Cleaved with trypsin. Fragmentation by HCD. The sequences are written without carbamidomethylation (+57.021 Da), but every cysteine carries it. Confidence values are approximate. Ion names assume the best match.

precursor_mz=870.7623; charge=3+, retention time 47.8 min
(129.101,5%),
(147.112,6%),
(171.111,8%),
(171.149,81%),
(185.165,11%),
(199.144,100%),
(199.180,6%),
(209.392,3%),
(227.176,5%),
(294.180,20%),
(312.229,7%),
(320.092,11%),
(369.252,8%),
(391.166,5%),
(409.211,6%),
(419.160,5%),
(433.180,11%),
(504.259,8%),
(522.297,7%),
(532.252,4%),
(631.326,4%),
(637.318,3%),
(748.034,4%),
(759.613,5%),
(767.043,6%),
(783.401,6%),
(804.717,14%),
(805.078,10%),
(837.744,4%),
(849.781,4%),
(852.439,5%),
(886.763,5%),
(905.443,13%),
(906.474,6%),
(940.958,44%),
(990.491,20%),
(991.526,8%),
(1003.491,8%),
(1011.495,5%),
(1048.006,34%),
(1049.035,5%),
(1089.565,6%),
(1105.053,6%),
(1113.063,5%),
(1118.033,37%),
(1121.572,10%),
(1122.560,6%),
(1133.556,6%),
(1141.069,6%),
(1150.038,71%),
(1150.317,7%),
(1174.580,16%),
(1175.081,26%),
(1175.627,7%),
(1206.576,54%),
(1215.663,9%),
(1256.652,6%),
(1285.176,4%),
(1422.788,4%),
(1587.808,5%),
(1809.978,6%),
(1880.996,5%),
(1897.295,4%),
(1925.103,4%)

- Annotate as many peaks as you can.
  - 147.11: y1
- 294.18: y2
- 409.21: y3
- 522.30: y4
- 637.32: y5
- 905.44: y15^2
- 940.96: y16^2
- 990.49: y17^2
- 1048.01: y18^2
- 1150.04: y20^2
- 1206.58: y21^2
- 804.72: y21^3
- 837.74: y22^3
- 199.14: b2
- 312.23: b3
- 369.25: b4
- 129.10: y1-18
- 1118.03: y20-64^2
- 1174.58: y21-64^2
- 783.40: b8-18
- 171.15: a2
- 171.11: int(IG)
- 320.09: int(GM[+15.9949]D)
- 419.16: int(GM[+15.9949]DV)
- 1175.08: y21-64^2 isotope

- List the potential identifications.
  VVIGM[+15.9949]DVAASEFFRSGKYDLDFK 0.99